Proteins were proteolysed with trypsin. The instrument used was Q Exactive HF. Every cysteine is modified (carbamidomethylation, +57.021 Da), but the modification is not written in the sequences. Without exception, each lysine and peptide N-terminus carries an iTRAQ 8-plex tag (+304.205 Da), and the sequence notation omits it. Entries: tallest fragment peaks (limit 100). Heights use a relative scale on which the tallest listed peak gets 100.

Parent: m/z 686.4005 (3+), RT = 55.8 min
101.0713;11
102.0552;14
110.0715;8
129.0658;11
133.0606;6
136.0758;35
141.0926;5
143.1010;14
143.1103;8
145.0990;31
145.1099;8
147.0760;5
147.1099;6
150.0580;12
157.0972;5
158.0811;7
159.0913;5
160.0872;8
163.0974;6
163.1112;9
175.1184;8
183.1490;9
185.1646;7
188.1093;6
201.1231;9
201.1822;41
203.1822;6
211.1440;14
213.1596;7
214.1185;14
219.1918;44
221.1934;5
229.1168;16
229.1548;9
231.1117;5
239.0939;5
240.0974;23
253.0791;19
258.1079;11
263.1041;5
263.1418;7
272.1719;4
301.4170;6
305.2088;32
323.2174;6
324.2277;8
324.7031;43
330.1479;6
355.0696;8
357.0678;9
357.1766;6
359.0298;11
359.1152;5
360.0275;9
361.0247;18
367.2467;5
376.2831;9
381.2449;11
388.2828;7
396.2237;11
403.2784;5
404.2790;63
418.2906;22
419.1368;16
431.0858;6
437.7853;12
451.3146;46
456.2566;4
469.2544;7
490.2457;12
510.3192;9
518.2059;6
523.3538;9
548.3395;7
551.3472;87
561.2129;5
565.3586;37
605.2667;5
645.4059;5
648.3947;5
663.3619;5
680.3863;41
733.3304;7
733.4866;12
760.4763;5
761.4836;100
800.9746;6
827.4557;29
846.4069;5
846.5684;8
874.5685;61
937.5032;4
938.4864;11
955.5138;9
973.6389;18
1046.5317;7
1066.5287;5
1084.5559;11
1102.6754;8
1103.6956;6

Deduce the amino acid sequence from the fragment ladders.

The precursor m/z of 686.4005 at charge 3+ translates to a neutral mass of 2056.180 Da.

y ions in order from the C-terminus, measured from water plus a proton (19.018):
y1 451.3146: +432.2968 = K(+304.21)
y2 565.3586: +114.0440 = N
y3 680.3863: +115.0277 = D
y4 827.4557: +147.0694 = F
y5 955.5138: +128.0581 = Q
y6 1084.5559: +129.0421 = E
From the last y ion to the intact peptide (MH+): 972.63 = a gap (residues unknown)

We read the b series from the N-terminus, starting from a proton (1.007):
b1 404.2790: +403.2717 = V with the terminal +304.21
b2 551.3472: +147.0682 = F
b3 648.3947: +97.0475 = P
b4 761.4836: +113.0889 = L/I
b5 874.5685: +113.0849 = L/I
b6 973.6389: +99.0704 = V
b7 1102.6754: +129.0365 = E

The peptide that matches is VFPLLVEQFDNK, with a calculated mass of 2056.182 Da. The masses do not tell L from I, so that choice is not read from the ladders.

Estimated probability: 0.99
Assigned peaks:
Imm-Q	101.0713
Imm-E	102.0552
PL-CO internal	183.1490
LV-CO internal	185.1646
VE-CO internal	201.1231
PL internal	211.1440
LV internal	213.1596
VE internal	229.1168
EQ-H2O internal	240.0974
EQ internal	258.1079
FD internal	263.1041
cleaved tag	305.2088
PLL internal	324.2277
VEQ internal	357.1766
a1	376.2831
b1	404.2790
y1	451.3146
y5-H2O 2+	469.2544
a2	523.3538
y2-NH3	548.3395
b2	551.3472
y2	565.3586
b3	648.3947
y3-NH3	663.3619
y3	680.3863
a4	733.4866
b4	761.4836
y4	827.4557
a5	846.5684
b5	874.5685
y5-H2O	937.5032
y5-NH3	938.4864
y5	955.5138
b6	973.6389
y6	1084.5559
b7	1102.6754